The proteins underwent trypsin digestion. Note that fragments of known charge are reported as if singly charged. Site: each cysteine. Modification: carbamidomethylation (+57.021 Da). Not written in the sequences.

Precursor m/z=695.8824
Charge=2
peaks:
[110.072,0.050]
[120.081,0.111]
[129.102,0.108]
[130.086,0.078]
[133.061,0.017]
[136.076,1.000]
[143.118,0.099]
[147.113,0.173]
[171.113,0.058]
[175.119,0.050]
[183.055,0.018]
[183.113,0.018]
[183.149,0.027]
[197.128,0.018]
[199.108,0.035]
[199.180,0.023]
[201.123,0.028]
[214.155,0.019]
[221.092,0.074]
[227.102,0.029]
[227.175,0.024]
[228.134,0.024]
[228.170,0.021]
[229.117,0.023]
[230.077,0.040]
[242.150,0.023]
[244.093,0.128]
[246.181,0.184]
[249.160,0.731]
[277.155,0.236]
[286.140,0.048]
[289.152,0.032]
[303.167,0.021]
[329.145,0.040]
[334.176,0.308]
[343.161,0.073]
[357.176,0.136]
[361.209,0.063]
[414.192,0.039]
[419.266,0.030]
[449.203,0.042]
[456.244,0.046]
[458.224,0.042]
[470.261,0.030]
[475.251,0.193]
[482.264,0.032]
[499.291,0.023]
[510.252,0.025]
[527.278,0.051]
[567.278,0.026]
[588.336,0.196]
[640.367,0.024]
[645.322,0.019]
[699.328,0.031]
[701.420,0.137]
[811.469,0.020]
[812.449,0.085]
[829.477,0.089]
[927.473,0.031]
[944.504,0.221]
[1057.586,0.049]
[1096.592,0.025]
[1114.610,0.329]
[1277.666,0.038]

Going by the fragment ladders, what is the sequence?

Converting the precursor at m/z 695.8824 (2+) to neutral mass gives 1389.750 Da.

y-ion ladder, read starting at the C-terminus, from H2O plus a proton (19.018):
y1 147.113: +128.095 = K
y2 246.181: +99.068 = V
y3 361.209: +115.028 = D
y4 475.251: +114.042 = N
y5 588.336: +113.085 = L/I
y6 701.420: +113.084 = L/I
y7 829.477: +128.057 = Q
y8 944.504: +115.027 = D
y9 1057.586: +113.082 = L/I
y10 1114.610: +57.024 = G
y11 1277.666: +163.056 = Y
From the final y ion to the full peptide (MH+): 113.09 = L/I

Starting from a proton (1.007), the b series reads from the N-terminus:
b2 277.155: +276.148 = a gap that may be L/I + Y (this step gives no order)
b3 334.176: +57.021 = G

The sequence assigned to this spectrum is LYGLDQLLNDVK, and its computed mass is 1389.750 Da. The masses do not tell L from I, so that choice is not read from the ladders.

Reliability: almost certain, 99%
Annotated peaks: {"129.102": "y1-H2O", "130.086": "y1-NH3", "136.076": "Imm-Y", "143.118": "internal GL-CO", "147.113": "y1", "171.113": "internal GL", "199.180": "internal LL-CO", "201.123": "internal LD-CO", "214.155": "internal QL-CO", "221.092": "internal YG", "227.175": "internal LL", "228.134": "internal LN", "228.170": "y2-H2O", "229.117": "internal LD", "230.077": "internal ND", "242.150": "internal QL", "244.093": "internal DQ", "246.181": "y2", "249.160": "a2", "277.155": "b2", "286.140": "internal GLD", "329.145": "internal NDV", "334.176": "b3", "343.161": "internal LND", "357.176": "internal LDQ", "361.209": "y3", "449.203": "internal YGLD", "456.244": "internal LLND", "458.224": "y4-NH3", "470.261": "internal LDQL", "475.251": "y4", "588.336": "y5", "701.420": "y6", "811.469": "y7-H2O", "812.449": "y7-NH3", "829.477": "y7", "927.473": "y8-NH3", "944.504": "y8", "1057.586": "y9", "1096.592": "y10-H2O", "1114.610": "y10", "1277.666": "y11"}